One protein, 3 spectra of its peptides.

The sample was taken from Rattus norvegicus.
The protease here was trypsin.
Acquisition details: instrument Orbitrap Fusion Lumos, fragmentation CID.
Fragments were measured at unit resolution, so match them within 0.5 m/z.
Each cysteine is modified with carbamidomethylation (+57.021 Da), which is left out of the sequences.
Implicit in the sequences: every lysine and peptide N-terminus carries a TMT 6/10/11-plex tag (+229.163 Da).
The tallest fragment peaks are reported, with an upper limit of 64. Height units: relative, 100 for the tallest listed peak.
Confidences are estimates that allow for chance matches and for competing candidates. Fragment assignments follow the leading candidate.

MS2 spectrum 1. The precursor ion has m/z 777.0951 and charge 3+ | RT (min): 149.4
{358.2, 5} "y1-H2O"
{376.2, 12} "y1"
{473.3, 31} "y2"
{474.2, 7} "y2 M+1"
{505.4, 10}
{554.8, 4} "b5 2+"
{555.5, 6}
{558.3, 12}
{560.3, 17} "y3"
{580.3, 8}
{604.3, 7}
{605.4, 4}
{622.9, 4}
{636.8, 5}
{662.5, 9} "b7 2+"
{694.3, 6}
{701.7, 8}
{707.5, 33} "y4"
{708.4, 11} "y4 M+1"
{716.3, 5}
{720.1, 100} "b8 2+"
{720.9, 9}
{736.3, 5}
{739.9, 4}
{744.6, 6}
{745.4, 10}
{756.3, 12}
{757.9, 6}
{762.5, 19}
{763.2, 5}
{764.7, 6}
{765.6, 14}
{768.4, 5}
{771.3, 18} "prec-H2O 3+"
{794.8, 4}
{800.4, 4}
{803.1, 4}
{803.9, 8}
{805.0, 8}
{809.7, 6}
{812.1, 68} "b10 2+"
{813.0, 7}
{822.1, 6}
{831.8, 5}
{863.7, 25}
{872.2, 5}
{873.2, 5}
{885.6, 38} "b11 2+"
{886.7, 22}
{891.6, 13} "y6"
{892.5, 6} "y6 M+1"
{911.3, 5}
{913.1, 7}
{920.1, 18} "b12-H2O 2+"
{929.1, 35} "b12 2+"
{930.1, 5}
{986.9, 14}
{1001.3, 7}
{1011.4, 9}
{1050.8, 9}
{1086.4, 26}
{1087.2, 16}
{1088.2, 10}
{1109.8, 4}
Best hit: MKNFETNDLAFSPK
Confidence in the match: confident, 99%
Competing matches: nothing close

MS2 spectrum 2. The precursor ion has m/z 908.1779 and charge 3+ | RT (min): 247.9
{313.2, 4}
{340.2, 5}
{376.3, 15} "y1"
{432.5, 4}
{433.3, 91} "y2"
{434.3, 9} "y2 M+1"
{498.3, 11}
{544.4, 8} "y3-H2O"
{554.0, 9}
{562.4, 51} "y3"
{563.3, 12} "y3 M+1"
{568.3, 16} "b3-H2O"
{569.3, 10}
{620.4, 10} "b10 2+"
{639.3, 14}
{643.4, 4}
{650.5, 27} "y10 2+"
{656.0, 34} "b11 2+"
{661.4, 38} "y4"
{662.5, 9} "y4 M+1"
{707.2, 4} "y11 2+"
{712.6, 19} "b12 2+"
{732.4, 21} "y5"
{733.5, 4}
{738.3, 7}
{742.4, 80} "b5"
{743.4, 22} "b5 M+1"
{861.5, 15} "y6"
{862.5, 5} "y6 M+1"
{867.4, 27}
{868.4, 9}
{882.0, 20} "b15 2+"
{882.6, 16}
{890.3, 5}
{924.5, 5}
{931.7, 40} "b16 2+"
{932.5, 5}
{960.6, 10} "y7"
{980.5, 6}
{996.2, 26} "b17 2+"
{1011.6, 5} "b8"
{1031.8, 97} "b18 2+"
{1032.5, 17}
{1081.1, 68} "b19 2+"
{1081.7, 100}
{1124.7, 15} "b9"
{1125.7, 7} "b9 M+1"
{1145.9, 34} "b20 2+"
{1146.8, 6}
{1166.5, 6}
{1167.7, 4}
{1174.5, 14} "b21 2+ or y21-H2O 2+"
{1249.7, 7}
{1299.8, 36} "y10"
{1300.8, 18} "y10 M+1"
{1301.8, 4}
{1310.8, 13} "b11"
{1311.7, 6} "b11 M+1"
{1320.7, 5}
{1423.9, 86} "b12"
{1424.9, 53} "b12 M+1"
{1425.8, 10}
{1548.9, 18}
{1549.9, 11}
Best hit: QLDGVPATIDALPEIVEAVEGK
Confidence in the match: confident, 99%
Competing matches: nothing close

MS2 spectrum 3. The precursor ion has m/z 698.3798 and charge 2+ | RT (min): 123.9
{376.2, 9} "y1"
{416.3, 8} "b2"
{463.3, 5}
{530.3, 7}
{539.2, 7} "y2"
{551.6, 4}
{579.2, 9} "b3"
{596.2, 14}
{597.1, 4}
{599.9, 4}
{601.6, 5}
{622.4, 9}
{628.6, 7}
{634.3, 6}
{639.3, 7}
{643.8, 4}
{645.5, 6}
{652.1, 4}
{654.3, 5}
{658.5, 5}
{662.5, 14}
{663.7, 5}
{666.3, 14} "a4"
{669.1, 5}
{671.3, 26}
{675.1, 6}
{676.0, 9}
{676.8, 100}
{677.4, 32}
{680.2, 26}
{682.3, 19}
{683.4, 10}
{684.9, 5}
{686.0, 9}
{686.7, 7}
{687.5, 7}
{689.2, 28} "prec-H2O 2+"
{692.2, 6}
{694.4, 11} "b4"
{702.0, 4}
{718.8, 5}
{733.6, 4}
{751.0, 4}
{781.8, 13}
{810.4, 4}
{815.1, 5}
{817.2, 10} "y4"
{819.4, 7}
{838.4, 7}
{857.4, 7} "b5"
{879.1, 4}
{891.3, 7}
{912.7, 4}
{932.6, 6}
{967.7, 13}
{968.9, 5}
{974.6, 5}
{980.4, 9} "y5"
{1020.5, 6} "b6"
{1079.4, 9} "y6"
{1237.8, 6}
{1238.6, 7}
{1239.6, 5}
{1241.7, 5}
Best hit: SVYDYYK
Confidence in the match: confident, 99%
Competing matches: nothing close

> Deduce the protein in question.
2-Hydroxyacid oxidase 1 (Hao1, B0BNF9).

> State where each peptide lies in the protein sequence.
SVYDYYK (22-28), MKNFETNDLAFSPK (183-196), QLDGVPATIDALPEIVEAVEGK (264-285).

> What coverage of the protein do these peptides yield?
The covered part amounts to 43 of 370 residues (12%).